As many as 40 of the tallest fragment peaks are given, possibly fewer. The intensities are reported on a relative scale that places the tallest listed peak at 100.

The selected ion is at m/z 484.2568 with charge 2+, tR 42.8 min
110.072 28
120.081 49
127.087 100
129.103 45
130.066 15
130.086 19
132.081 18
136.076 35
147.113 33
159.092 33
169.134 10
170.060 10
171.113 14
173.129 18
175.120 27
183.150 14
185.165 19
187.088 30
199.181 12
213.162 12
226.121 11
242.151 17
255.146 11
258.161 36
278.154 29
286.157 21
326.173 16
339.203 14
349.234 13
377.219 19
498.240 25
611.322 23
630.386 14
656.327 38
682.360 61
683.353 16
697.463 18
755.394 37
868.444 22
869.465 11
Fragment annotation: 147.113 is y1; 278.154 is y2; 498.240 is y4; 611.322 is y5; 682.360 is y6; 868.444 is y7; 286.157 is b2; 129.103 is y1-H2O; 130.086 is y1-NH3; 258.161 is a2; 242.151 is internal ALG; 136.076 is immonium Y; 159.092 is immonium W
First choice: VWALGYMK
Estimated probability: 50%
Could also be: VWAIGYMK [50%]
Observed mass: 966.499 Da

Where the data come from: The specimen is from Triticum aestivum. Conditions of this sample: material: protoplasts; genotype: transient expression of TaSGT1-GFP; treatment: bait TaSGT1-GFP; time: 16 h after transfection; extract: immunoprecipitation eluate. enzyme=trypsin. Fragmented using HCD.